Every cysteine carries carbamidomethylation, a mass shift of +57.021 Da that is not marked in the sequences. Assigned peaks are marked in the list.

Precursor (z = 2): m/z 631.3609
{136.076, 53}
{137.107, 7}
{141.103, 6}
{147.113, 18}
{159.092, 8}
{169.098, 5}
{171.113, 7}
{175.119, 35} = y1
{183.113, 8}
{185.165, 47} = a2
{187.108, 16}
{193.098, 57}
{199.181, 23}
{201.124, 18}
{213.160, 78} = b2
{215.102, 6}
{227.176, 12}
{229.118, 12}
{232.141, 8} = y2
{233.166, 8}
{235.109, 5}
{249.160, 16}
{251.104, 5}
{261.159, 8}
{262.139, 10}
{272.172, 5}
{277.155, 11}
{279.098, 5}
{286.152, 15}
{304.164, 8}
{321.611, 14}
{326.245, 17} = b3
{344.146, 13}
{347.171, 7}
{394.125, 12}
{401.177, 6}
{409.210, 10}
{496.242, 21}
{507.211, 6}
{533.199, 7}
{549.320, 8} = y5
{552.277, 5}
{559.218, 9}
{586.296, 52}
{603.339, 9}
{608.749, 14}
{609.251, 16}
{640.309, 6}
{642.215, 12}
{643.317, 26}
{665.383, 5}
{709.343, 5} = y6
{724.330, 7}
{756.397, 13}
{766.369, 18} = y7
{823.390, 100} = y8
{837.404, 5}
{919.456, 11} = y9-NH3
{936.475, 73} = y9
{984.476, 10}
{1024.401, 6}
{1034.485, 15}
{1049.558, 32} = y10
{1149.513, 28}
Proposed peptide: VLILGGCGFIGR
How sure: 99%
Mass error: +4.7 ppm
Intensity explained: 39%
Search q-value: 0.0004

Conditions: Source organism: Bombyx mori. Experimental condition: material: whole animal; time: egg, freshly laid (white); stage: egg. Enzyme used for proteolysis: trypsin. The instrument in this experiment was Orbitrap Exploris 480; ions were fragmented by HCD.